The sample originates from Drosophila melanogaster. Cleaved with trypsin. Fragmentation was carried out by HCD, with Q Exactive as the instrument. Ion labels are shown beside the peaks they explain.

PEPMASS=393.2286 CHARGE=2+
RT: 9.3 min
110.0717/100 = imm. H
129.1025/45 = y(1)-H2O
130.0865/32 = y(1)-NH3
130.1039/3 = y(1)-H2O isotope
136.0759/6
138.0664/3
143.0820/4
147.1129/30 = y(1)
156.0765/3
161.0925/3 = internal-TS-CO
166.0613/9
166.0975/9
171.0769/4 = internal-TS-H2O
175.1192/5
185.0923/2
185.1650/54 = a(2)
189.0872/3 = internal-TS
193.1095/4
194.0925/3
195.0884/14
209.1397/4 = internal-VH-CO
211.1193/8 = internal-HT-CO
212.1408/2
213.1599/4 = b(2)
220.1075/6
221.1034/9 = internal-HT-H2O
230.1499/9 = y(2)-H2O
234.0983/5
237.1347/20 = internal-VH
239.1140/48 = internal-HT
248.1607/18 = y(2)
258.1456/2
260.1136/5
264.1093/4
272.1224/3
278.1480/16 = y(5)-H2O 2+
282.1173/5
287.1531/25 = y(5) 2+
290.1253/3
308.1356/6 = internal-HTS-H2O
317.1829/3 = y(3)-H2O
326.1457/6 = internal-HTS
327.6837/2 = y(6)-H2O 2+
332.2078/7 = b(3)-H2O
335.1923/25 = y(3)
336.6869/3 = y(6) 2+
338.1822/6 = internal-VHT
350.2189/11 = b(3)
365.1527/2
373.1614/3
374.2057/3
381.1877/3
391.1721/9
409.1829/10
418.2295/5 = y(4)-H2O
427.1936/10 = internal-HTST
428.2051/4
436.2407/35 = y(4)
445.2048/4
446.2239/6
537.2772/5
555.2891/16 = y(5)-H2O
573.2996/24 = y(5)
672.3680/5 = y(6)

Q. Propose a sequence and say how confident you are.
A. LVHTSTK, 0.99

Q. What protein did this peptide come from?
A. Multifunctional fusion protein (P5CDh1, Q8T3P0), residues 479 to 485.

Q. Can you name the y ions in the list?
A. y1, y2, y3, y4, y5 and y6.

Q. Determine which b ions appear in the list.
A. b2 and b3.